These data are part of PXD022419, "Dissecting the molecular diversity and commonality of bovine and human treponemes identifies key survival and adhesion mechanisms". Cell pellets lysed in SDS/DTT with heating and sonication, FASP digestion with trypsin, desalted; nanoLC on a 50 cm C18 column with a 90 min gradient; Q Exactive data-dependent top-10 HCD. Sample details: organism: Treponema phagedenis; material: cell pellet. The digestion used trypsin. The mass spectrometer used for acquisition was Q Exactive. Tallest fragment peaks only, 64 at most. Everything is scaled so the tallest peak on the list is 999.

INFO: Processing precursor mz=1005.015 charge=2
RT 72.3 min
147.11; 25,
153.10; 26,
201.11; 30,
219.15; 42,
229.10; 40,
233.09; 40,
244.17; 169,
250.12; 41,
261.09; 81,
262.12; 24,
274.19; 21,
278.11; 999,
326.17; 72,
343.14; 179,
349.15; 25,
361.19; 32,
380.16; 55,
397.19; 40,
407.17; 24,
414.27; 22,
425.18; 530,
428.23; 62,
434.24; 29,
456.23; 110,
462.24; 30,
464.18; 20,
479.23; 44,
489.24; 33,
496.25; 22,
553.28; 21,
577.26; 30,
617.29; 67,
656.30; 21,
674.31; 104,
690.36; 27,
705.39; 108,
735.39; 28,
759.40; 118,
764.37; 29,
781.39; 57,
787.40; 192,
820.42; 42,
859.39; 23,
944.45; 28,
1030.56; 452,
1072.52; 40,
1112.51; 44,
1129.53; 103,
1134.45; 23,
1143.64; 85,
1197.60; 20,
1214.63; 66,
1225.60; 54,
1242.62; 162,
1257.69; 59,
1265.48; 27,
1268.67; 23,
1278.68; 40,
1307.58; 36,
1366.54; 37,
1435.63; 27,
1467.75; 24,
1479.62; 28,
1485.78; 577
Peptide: YNFVPMNLPLDYQGIPK (99%)
PTMs: none
Monoisotopic mass: 2008.0128 Da
Intensity explained: 71%
Bonds covered: 11 of 16
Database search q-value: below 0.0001
Protein match: ATPase (FUT82_06440, A0A0B7GUZ4)
Position in protein: 190-206
Neutral mass: 2008.015 Da
Order not shown by the fragments: Y1-N2, P5-M6, P9-L10, Y12-Q13, G14-I15
Fragment assignments: b2 = 278.11 | y13 = 1485.78 | b3 = 425.18 | y9 = 1030.56 | internal PMN = 343.14 | y2 = 244.17 | internal PMNL = 456.23 | y6 = 705.39 | internal PLDYQG = 674.31 | y10 = 1143.64 | b2-NH3 = 261.09 | internal PLD = 326.17 | internal PLDYQ = 617.29 | y11 = 1257.69 | y7 = 820.42 | a2 = 250.12 | internal PM = 229.10 | a3 = 397.19 | internal PLDY = 489.24 | internal NFV = 361.19 | internal PM-CO = 201.11 | internal YQGI = 462.24 | y1 = 147.11 | internal YQG = 349.15 | b3-H2O = 407.17 | internal NF = 262.12 | y4 = 414.27 | internal PMNLP = 553.28 | internal DYQG = 464.18
Likely interfering peptide: ALEAFLTMC(+57.02)DSYGYDVR [z=2] - y2 = 274.19 | y7 = 859.39 | y9 = 1134.45 | y11 = 1366.54 | y12 = 1479.62